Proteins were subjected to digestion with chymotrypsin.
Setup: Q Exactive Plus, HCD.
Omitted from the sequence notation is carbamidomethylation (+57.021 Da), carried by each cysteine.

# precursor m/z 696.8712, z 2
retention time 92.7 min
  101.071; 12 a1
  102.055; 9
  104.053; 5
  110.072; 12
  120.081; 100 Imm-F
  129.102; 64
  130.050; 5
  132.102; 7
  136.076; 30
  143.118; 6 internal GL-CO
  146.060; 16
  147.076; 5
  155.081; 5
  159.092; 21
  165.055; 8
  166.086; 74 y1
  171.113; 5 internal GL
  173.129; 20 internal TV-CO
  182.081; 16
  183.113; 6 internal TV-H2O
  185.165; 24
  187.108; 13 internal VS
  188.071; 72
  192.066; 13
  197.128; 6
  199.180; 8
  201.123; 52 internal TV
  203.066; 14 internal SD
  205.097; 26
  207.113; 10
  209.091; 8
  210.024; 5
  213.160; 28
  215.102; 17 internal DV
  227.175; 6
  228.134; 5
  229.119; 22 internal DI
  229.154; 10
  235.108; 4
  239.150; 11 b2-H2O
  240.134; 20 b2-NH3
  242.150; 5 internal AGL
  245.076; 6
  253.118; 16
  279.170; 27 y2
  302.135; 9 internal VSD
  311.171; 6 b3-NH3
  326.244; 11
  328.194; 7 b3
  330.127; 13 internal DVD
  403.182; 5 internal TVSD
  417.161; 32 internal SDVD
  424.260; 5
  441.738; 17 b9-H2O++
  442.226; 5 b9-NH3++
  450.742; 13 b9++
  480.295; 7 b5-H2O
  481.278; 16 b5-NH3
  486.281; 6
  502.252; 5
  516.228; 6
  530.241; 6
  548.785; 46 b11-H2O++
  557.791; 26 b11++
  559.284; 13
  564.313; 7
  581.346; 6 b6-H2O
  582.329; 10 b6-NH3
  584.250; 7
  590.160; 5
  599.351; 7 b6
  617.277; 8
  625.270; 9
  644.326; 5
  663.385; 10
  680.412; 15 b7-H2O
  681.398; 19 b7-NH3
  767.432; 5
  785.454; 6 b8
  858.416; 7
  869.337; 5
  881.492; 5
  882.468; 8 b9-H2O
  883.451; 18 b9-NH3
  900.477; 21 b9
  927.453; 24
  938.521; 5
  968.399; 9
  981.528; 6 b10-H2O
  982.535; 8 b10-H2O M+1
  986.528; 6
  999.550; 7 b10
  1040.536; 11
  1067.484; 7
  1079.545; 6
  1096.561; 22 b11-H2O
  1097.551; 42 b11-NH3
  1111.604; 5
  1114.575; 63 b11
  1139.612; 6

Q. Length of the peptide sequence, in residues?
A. Peptide length = 13 residues.

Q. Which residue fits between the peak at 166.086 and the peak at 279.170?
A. That is a gap of 113.084, so it matches leucine or isoleucine (L/I) (residue mass 113.084).

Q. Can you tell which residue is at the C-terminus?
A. F, phenylalanine.

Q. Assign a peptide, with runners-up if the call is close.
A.
- QKAGLTVSDVDIF - firm, 99%

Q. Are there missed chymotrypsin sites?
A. Total missed: 1 (after L5).